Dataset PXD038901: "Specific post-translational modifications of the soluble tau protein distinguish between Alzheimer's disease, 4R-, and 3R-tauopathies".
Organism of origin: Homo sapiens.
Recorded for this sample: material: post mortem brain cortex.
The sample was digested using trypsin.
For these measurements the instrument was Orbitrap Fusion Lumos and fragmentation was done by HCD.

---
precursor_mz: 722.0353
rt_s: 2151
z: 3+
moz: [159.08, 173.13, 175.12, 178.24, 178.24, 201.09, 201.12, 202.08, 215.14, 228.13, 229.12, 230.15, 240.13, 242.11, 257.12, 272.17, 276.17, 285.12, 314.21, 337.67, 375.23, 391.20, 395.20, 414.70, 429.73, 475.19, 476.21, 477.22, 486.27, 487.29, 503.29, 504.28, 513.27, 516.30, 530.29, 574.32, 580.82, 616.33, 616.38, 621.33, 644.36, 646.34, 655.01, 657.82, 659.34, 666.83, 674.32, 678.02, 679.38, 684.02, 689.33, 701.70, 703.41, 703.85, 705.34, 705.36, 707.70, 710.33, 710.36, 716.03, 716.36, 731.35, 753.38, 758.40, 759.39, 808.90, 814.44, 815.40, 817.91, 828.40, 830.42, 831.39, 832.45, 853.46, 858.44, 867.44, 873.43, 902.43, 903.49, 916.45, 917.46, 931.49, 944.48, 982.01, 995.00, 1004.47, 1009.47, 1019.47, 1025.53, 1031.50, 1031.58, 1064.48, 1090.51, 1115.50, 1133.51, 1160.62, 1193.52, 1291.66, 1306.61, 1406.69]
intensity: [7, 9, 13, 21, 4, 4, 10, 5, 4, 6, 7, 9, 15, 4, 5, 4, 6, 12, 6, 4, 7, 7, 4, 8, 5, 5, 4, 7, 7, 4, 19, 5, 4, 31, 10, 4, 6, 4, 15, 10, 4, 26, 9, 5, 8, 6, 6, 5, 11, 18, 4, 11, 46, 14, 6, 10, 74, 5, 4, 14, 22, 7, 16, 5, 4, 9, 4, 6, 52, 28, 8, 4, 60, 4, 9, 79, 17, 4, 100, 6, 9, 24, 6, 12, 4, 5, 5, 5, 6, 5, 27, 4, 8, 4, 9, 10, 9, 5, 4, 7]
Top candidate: [Carbamyl]-ASTKVEVDMEKAESLQVTR
Certainty: more likely than not, 75%
Measured neutral mass: 2163.084 Da
Explained peaks: 173.13 int(SL-CO); 175.12 y1; 201.09 int(AE); 201.12 int(SL); 202.08 b2; 228.13 int(QV); 229.12 int(VE); 230.15 int(TK); 276.17 y2; 285.12 b3-H2O; 375.23 y3; 475.19 int(EVDM); 486.27 y4-NH3; 503.29 y4; 513.27 b5-NH3; 516.30 y9²⁺; 530.29 b5; 580.82 y10²⁺; 616.38 y5; 621.33 y16³⁺; 646.34 y11²⁺; 655.01 y17³⁺; 657.82 b12-H2O²⁺; 659.34 b6; 666.83 b12²⁺; 684.02 y18³⁺; 703.41 y6; 703.85 y12²⁺; 716.03 prec-H2O³⁺; 716.36 prec-NH3³⁺; 731.35 b13²⁺; 753.38 y13²⁺; 758.40 b7; 808.90 y14-H2O²⁺; 814.44 y7-H2O; 817.91 y14²⁺; 832.45 y7; 867.44 y15²⁺; 873.43 b8; 903.49 y8; 931.49 y16²⁺; 982.01 y17²⁺; 1004.47 b9; 1025.53 y18²⁺; 1031.58 y9; 1115.50 b10-H2O; 1133.51 b10; 1160.62 y10; 1291.66 y11; 1406.69 y12